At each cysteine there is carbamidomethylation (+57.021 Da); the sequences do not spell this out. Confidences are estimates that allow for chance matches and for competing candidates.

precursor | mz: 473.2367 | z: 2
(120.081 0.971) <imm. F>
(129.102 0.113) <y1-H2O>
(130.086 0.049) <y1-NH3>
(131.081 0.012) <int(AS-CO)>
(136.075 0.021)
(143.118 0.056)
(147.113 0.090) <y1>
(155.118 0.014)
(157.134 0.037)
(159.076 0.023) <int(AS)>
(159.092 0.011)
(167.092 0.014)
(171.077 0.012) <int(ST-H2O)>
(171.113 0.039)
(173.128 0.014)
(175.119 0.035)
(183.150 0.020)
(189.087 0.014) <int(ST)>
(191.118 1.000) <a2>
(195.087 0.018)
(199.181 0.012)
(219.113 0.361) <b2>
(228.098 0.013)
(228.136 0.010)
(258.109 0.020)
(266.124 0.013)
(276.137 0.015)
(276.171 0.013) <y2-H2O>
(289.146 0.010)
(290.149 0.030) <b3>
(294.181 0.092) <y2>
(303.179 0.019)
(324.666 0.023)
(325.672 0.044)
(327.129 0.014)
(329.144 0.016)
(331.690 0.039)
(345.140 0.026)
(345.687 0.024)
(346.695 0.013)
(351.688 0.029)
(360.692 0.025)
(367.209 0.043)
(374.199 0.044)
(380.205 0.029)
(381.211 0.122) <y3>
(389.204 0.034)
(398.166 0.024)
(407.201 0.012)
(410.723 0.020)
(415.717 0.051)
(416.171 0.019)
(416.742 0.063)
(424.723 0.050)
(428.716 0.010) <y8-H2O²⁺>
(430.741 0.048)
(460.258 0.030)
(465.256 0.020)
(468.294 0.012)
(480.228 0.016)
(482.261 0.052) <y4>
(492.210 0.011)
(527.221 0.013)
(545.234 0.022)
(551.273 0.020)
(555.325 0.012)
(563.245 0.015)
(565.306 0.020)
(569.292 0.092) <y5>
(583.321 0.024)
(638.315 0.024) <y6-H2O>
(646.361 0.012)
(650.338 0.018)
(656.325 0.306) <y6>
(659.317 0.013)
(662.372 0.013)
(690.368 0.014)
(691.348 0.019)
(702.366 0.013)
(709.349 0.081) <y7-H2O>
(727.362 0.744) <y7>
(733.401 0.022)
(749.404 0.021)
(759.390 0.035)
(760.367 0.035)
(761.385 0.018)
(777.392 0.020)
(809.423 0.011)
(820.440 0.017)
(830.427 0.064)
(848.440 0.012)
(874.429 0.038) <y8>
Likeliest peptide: AFASSTSFK
ID confidence: firm, 99%
Calculated mass: 944.4603 Da
Error: -1.6 ppm
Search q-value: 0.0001
Species: Dicentrarchus labrax
Precursor neutral mass: 944.459 Da
Order not fixed by the main ion series: none

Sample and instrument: This sample is of Dicentrarchus labrax origin. Digestion protease: trypsin. Instrument for these spectra: Orbitrap Exploris 480.